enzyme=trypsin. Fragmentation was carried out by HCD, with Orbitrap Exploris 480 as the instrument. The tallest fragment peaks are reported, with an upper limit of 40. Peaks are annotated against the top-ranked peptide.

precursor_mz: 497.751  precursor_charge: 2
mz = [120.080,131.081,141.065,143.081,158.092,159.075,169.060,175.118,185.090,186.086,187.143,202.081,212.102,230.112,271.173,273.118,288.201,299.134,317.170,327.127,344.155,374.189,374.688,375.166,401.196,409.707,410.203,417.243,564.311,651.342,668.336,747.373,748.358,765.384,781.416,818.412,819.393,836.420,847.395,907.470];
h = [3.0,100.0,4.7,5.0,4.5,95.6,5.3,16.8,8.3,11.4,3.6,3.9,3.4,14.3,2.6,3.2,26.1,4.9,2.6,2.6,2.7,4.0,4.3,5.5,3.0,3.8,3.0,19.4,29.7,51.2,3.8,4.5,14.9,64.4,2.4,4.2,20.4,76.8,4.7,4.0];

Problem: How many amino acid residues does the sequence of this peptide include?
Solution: 9 amino acid residues.

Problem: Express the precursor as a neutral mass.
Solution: 993.487 Da. Working: subtract the proton mass 1.00728 from the m/z, then multiply by 2.

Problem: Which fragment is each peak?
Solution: 175.118 = y1, 288.201 = y2, 417.243 = y3, 564.311 = y4, 651.342 = y5, 765.384 = y6, 836.420 = y7, 159.075 = b2, 230.112 = b3, 344.155 = b4, 158.092 = y1-NH3, 271.173 = y2-NH3, 317.170 = y5-H2O++, 747.373 = y6-H2O, 748.358 = y6-NH3, 374.189 = y6-H2O++, 818.412 = y7-H2O, 819.393 = y7-NH3, 409.707 = y7-H2O++, 410.203 = y7-NH3++, 141.065 = b2-H2O, 212.102 = b3-H2O, 327.127 = b4-NH3, 131.081 = a2, 143.081 = int. AA, 186.086 = int. AN, 202.081 = int. NS, 273.118 = int. ANS, 120.080 = Imm-F

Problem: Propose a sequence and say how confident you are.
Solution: SAANSFEIR (confident)

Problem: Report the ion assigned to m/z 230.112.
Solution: m/z 230.112: b3, the first 3 residues (SAA), charge 1+.

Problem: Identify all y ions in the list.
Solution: y1, y2, y3, y4, y5, y6 and y7.

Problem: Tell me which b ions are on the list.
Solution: b2, b3 and b4.

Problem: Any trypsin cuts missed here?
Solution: No missed sites.